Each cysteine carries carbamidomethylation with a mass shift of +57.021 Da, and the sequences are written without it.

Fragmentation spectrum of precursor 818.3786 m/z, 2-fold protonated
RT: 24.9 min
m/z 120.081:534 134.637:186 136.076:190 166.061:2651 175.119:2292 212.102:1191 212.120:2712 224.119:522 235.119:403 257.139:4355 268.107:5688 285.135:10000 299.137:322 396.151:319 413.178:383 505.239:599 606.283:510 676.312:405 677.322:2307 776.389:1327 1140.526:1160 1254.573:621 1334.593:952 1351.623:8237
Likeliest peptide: FHPNSNYVATGSADR (secure, 99%)
Intensity explained: 75% | Bond coverage: 8 of 14 | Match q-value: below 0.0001 | Source protein: Transcription initiation factor TFIID subunit 5 (TAF5, Q15542) | Species: Homo sapiens | Order not shown by the fragments: F1-H2, S5-Y7, G11-D14
Ion assignments: 285.135 -> b2, 1351.623 -> y13, 257.139 -> a2, 677.322 -> y7, 175.119 -> y1, 776.389 -> y8, 212.102 -> int(PN), 1140.526 -> y11, 1334.593 -> y13-NH3, 1254.573 -> y12, 505.239 -> y5, 120.081 -> imm F, 606.283 -> y6, 676.312 -> y13++, 235.119 -> int(HP), 413.178 -> int(PNSN), 299.137 -> int(PNS), 136.076 -> imm Y

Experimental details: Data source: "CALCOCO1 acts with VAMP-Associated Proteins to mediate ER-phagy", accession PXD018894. The biological material was derived from Homo sapiens. Conditions of this sample: strain: Flp-In T-REx HEK293; material: cell lysate; genotype: stable expression of EGFP-CALCOCO1; treatment: bait: EGFP-CALCOCO1; extract: GFP immunoprecipitate. Peptides were generated by digestion with trypsin. MS2 spectra: HCD, acquired on Q Exactive.